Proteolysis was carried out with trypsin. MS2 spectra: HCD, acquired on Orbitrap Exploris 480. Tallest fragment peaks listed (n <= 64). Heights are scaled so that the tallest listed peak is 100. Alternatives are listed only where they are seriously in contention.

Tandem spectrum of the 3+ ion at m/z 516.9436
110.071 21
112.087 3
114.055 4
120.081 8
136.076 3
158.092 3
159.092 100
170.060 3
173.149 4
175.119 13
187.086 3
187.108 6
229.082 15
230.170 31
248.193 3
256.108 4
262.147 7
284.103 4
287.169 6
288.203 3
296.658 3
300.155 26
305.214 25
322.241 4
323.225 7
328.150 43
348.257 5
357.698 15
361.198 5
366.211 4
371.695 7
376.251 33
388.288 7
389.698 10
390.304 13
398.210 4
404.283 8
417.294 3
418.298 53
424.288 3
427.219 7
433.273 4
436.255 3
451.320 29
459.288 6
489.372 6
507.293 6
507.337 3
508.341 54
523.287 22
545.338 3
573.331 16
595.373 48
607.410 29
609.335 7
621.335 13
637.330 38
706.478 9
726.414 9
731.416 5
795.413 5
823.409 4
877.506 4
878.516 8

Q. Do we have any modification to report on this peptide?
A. Yes, this peptide carries a TMTpro tag on the N-terminus, oxidation on M2 and a TMTpro tag on K8.

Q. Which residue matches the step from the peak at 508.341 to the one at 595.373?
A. With a residue mass of 87.032, serine (S) matches the gap of 87.032.

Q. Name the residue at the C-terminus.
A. Lysine [K].

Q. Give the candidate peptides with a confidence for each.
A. (+304.21)-AM(+15.99)NWMSGK(+304.21) [0.99]

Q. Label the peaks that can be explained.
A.
immonium W 159.092
whole tag 305.214
a1 348.257
b1 376.251
y1 451.320
b2-CH4SO 459.288
y2 508.341
b2 523.287
b3-CH4SO 573.331
y3 595.373
a3 609.335
b3 637.330
y4 726.414
a4 795.413
b4 823.409

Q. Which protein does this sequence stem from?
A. ATP-dependent 6-phosphofructokinase, muscle type (PFKM, P08237), residues 683 to 690.

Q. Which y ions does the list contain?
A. y1, y2, y3 and y4.

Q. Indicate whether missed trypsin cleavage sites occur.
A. Missed sites: 0.